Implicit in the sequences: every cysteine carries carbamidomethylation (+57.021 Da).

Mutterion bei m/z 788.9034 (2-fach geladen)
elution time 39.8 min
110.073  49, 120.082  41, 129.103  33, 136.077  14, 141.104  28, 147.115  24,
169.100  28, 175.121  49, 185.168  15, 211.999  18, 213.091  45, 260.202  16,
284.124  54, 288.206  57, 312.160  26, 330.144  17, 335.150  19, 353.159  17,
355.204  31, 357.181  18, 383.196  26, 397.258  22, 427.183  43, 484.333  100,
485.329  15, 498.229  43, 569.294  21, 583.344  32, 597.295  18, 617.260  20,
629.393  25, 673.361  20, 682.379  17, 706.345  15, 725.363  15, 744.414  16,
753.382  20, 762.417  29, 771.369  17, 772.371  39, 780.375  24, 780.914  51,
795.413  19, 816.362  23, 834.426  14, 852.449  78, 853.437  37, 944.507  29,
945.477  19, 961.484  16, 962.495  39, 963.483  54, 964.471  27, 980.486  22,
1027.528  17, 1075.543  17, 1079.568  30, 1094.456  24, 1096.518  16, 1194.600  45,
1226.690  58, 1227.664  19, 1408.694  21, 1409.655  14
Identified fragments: 147.12 y(1) +K, 260.20 y(2) +L, 397.26 y(3) +H, 583.34 y(4) +W, 795.41 y(6) +PD, 852.45 y(7) +G, 980.49 y(8) +Q, 1079.57 y(9) +V, 1194.60 y(10) +D, 1408.69 y(12) +DV, 753.38 y(13)^2 +P, 169.10 b(2) +AP, 284.12 b(3) +D, 383.20 b(4) +V, 498.23 b(5) +D, 597.30 b(6) +V, 725.36 b(7) +Q, 129.10 y(1)-H2O, 834.43 y(7)-H2O, 962.50 y(8)-H2O, 963.48 y(8)-NH3, 141.10 a(2), 355.20 a(4), 780.38 precursor-NH3^2, 312.16 int. PDV, 110.07 imm. H
Ranking: {"APDVDVQGPDWHLK": "firm, 99%"}
Molecular formula: C71H105N19O22 | Precursor error: +15.3 ppm | Bonds covered: 12 of 13 | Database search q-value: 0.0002 | Peptide ends: one end was not made by the enzyme | Residues whose order the peaks leave open: P9-D10

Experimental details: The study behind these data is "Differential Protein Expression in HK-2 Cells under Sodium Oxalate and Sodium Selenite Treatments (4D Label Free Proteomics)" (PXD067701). The sample was prepared from Homo sapiens. Conditions of this sample: strain: HK-2; material: cells; treatment: sodium oxalate. For digestion, trypsin was used. Fragmentation: HCD; instrument: Q Exactive.